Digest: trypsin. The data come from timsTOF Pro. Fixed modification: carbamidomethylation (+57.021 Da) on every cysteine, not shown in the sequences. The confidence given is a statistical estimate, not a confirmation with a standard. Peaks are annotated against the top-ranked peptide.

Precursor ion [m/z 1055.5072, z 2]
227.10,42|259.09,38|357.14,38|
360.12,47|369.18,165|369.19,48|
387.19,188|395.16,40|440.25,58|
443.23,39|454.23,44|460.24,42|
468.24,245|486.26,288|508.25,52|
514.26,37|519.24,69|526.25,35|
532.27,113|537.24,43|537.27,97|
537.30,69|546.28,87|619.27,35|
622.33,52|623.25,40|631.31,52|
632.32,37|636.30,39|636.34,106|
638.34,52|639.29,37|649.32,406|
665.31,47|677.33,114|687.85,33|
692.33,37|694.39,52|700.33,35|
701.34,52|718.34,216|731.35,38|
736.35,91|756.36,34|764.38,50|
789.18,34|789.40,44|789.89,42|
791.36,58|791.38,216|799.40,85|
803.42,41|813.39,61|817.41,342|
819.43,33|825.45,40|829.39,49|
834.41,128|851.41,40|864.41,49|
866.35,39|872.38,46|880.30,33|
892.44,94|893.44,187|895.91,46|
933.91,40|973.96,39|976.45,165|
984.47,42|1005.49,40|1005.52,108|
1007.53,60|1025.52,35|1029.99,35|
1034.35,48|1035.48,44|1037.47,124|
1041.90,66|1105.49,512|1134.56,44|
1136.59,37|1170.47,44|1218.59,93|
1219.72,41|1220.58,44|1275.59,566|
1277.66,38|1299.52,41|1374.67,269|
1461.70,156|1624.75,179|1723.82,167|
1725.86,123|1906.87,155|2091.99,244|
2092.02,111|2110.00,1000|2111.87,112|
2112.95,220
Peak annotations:
- 546.28: y4
- 677.33: y5 +M
- 791.38: y6 +N
- 976.45: y8 +NA
- 1105.49: y9 +E
- 1218.59: y10 +I
- 1275.59: y11 +G
- 1374.67: y12 +V
- 687.85: y12^2
- 1461.70: y13 +S
- 731.35: y13^2
- 1624.75: y14 +Y
- 1723.82: y15 +V
- 387.19: b4
- 486.26: b5 +V
- 649.32: b6 +Y
- 736.35: b7 +S
- 892.44: b9 +VG
- 1005.52: b10 +I
- 1134.56: b11 +E
- 369.18: b4-H2O
- 468.24: b5-H2O
- 631.31: b6-H2O
- 718.34: b7-H2O
- 817.41: b8-H2O
- 2110.00: precursor
- 259.09: internal EE
Best hit: ADVTVYSVGIENANMEELR (0.99)
Elemental formula: C89H144N24O33S
Error: -2.4 ppm
Bonds covered: 11 of 18
Measured neutral mass: 2109.000 Da
Order not fixed by the main ion series: A1-T4, N12-A13, E16-R19